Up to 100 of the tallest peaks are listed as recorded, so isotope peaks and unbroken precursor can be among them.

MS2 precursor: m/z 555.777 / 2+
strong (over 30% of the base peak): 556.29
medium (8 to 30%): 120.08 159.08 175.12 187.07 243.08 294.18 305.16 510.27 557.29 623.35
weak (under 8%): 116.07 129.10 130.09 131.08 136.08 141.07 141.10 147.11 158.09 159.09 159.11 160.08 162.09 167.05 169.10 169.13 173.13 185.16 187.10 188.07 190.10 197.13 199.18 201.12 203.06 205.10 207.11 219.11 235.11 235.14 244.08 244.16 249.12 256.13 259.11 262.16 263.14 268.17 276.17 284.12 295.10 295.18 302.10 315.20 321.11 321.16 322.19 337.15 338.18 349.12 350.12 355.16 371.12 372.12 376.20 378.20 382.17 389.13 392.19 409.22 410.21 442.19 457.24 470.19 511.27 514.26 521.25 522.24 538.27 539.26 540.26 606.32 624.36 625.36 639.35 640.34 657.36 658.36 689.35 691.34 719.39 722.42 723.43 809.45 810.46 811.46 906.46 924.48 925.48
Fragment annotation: 175.12 y(1) | 338.18 y(2) | 409.22 y(3) | 510.27 y(4) | 623.35 y(5) | 722.42 y(6) | 809.45 y(7) | 924.48 y(8) | 187.07 b(2) | 302.10 b(3) | 389.13 b(4) | 158.09 y(1)-NH3 | 321.16 y(2)-NH3 | 392.19 y(3)-NH3 | 906.46 y(8)-H2O | 371.12 b(4)-H2O | 470.19 b(5)-H2O | 159.08 a(2) | 203.06 int. DS | 207.11 int. AY-CO | 235.11 int. AY | 136.08 immonium Y | 160.08 a(2) M+1 | 188.07 b(2) M+1 | 372.12 b(4)-H2O M+1 | 511.27 y(4) M+1 | 624.36 y(5) M+1 | 625.36 y(5) M+2 | 723.43 y(6) M+1 | 810.46 y(7) M+1 | 811.46 y(7) M+2 | 925.48 y(8) M+1
Best candidate: DADSVITAYR
Estimated confidence: 99%
Modified residues: none | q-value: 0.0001 | Observed mass: 1109.539 Da | Order taken from the database: D1-A2

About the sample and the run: The sample was taken from Bombyx mori. Sample conditions: material: whole animal; time: egg, freshly laid (white); stage: egg. Proteolysis: trypsin. Fragmentation: HCD; instrument: Orbitrap Exploris 480.